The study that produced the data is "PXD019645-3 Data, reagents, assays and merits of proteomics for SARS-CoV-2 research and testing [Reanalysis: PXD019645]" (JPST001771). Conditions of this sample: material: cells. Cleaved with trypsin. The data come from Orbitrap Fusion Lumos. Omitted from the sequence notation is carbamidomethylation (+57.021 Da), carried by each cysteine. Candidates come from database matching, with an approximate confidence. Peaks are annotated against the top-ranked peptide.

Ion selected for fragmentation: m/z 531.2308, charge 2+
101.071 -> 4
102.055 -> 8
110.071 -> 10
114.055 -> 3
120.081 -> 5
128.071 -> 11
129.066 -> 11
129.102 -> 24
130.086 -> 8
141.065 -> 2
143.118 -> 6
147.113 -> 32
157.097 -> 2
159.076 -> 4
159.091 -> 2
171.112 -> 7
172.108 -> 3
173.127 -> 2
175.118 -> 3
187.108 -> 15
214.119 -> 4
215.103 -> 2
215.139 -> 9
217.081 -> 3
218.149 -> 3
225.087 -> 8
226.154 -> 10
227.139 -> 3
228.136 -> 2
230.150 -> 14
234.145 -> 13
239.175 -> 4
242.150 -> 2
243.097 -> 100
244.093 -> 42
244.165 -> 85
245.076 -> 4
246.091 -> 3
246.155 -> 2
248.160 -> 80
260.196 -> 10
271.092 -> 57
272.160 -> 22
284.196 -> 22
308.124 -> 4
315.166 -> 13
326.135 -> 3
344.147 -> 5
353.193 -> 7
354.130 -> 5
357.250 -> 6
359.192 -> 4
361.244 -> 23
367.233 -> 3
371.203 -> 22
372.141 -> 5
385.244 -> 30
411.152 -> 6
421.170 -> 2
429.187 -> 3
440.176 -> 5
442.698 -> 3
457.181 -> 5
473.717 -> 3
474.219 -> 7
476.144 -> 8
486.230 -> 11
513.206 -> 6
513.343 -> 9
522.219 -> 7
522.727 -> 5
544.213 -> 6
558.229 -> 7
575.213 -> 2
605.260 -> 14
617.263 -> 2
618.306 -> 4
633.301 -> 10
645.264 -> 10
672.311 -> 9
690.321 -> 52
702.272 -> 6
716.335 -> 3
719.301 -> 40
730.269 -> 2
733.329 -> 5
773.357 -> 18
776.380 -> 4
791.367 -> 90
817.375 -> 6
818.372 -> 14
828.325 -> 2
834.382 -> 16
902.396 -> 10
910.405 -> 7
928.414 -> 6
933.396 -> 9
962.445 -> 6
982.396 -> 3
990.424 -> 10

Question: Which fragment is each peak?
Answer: y(2) (244.165), b(3) (244.093), y(6) (719.301), y(1) (147.113), y(1)-H2O (129.102), y(7) (818.372), y(5) (605.260), b(2) (129.066), y(2)-H2O (226.154), y(9) (990.424), y(8) (933.396), y(1)-NH3 (130.086), int. NMDD (476.144), y(4) (474.219), y(6)-NH3 (702.272), b(5)-NH3 (440.176), a(2) (101.071), y(3) (359.192), y(2)-NH3 (227.139)

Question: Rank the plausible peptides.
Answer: AGDVNMDDPK (0.99)

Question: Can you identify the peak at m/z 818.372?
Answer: m/z 818.372 is y(7): the last 7 residues (VNMDDPK), charge 1+.

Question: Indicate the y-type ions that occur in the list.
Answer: y1, y2, y3, y4, y5, y6, y7, y8 and y9.

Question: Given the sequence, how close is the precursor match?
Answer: With a calculated m/z of 531.2320, the error comes to -2.3 ppm.

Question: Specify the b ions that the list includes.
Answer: b2 and b3.